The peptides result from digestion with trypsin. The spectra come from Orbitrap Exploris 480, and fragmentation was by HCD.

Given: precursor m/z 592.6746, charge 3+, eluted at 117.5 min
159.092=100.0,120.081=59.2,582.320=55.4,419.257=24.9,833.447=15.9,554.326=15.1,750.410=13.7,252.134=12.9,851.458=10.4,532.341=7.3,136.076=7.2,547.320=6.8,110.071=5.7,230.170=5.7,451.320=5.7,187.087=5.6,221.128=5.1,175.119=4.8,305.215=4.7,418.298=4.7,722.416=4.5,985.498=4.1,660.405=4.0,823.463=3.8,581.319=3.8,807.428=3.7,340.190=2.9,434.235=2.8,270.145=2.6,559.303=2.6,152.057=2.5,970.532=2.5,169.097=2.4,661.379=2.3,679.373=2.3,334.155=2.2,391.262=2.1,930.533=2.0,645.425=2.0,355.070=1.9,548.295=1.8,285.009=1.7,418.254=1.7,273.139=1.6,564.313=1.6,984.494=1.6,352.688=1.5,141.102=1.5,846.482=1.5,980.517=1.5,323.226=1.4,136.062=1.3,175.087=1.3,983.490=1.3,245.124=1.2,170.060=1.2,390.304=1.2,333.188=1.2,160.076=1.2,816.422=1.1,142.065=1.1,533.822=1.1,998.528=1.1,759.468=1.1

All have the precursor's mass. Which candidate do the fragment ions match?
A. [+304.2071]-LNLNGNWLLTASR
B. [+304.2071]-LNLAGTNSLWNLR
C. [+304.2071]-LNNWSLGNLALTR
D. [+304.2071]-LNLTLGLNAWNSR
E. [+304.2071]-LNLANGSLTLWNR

A
b and y ion matches: 11 for A, 4 for B, 3 for C, 4 for D and 4 for E.

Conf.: 0.99
Fragment matches: y1 = 175.119, y3 = 333.188, y4 = 434.235, y5 = 547.320, y6 = 660.405, y7 = 846.482, b1 = 418.298, b2 = 532.341, b3 = 645.425, b4 = 759.468, b6 = 930.533, y2-NH3 = 245.124, a1 = 390.304, immonium W = 159.092, intact tag = 305.215